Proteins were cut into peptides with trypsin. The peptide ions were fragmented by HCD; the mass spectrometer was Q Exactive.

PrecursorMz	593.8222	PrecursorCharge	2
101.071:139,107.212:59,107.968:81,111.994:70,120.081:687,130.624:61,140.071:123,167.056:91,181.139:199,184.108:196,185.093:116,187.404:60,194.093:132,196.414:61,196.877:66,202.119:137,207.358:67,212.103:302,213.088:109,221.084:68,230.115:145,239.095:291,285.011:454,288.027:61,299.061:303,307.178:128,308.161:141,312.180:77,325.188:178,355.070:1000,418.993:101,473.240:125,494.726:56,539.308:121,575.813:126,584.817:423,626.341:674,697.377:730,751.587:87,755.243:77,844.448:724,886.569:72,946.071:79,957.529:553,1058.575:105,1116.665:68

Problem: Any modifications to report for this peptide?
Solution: Yes. To be listed: a heavy SILAC label on R10.

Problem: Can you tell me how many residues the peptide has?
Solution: The peptide is 10 residues long.

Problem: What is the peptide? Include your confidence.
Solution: QTLFASQVMR[+6.0201] (very high, 99%)

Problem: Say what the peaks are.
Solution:
- 697.38: y6
- 844.45: y7
- 120.08: Imm-F
- 626.34: y5
- 957.53: y8
- 584.82: p-H2O(2+)
- 212.10: b2-H2O
- 181.14: y1
- 325.19: b3-H2O
- 230.12: b2
- 101.07: a1
- 202.12: a2
- 473.24: b4-NH3
- 539.31: y4
- 213.09: b2-NH3
- 1058.58: y9
- 312.18: y2

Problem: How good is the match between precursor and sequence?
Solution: Using the theoretical m/z of 593.8209, one obtains an error of +2.3 ppm.

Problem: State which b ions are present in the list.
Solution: b2.